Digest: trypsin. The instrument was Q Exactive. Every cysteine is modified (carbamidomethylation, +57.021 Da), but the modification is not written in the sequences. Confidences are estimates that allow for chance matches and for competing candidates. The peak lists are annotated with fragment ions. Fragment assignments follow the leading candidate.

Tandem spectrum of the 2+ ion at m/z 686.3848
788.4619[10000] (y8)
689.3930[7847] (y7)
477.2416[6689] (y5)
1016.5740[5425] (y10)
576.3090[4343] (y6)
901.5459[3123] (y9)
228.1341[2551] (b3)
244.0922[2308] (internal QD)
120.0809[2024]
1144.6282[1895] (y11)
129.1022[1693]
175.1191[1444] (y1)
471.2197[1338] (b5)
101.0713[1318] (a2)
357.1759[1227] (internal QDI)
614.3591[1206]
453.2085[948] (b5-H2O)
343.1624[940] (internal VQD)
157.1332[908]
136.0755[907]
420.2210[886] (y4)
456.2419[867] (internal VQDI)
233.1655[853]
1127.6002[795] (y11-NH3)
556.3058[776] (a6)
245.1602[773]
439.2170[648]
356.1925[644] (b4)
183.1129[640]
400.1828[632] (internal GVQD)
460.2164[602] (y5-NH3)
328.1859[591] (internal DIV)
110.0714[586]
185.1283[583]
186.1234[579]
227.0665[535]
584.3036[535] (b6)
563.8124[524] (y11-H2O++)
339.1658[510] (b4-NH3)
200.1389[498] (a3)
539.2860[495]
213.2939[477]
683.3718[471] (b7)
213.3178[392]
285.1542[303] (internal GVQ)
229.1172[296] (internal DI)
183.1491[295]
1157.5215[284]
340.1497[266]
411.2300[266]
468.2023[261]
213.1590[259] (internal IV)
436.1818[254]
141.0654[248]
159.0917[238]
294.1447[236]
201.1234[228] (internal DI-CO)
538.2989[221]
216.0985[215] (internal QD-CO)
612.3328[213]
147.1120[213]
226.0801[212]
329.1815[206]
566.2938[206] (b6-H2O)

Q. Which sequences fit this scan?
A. AGVQDIVLVGGSTR (high)

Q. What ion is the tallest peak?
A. Ion y8 is the peak at m/z 788.4619: the last 8 residues (VLVGGSTR), charge 1+.

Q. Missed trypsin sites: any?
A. No, none.

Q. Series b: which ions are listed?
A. b3, b4, b5, b6 and b7.

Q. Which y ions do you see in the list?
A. y1, y4, y5, y6, y7, y8, y9, y10 and y11.